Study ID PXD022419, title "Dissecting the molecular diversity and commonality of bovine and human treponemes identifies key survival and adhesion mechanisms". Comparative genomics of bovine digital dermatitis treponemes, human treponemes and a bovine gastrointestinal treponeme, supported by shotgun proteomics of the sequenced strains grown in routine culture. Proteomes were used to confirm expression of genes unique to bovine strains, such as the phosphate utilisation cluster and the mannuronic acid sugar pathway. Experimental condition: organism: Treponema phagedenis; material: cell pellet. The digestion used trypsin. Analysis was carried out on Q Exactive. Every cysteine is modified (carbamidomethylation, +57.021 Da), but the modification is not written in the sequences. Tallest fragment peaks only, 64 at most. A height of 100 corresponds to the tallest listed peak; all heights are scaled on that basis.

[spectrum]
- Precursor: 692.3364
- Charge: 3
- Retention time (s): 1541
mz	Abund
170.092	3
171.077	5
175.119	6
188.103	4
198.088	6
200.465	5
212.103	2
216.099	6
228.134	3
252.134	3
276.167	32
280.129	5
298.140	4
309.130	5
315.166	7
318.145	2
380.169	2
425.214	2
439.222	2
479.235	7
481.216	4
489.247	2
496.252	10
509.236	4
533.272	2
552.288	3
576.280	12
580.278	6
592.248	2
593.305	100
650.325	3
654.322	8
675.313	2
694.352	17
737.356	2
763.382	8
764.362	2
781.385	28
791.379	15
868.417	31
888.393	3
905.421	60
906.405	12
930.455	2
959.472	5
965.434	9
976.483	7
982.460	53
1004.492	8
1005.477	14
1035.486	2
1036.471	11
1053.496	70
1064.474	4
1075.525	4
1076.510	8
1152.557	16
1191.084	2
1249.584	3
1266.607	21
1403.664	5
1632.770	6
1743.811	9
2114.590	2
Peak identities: y1+ (175.119) | a2+ (188.103) | b2-H2O+ (198.088) | b2+ (216.099) | internal-VQ (228.134) | y2+ (276.167) | b3-NH3+ (298.140) | internal-GHN (309.130) | b3+ (315.166) | internal-PGY (318.145) | internal-AGHN (380.169) | b4-H2O+ (425.214) | y4+ (496.252) | y5-NH3+ (576.280) | y5+ (593.305) | b7-H2O+ (654.322) | y6+ (694.352) | y7-NH3+ (764.362) | y7+ (781.385) | b8-H2O+ (791.379) | y8+ (868.417) | b9-H2O+ (905.421) | b9-NH3+ (906.405) | y18++ (930.455) | y9-NH3+ (965.434) | y9+ (982.460) | b10-H2O+ (1004.492) | b10-NH3+ (1005.477) | y10-H2O+ (1035.486) | y10-NH3+ (1036.471) | y10+ (1053.496) | b11-H2O+ (1075.525) | b11-NH3+ (1076.510) | y11+ (1152.557) | y12-NH3+ (1249.584) | y12+ (1266.607) | y13+ (1403.664) | y16+ (1632.770) | y17-NH3+ (1743.811)
Plausible peptides:
#1 QSVQTAGHNVANSSTPGYTR (0.99)
PTMs: none
Molecular formula: C85H135N29O32
Precursor mass error: +2.2 ppm
Bonds covered: 15 of 19
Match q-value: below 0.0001
Neutral mass: 2073.987 Da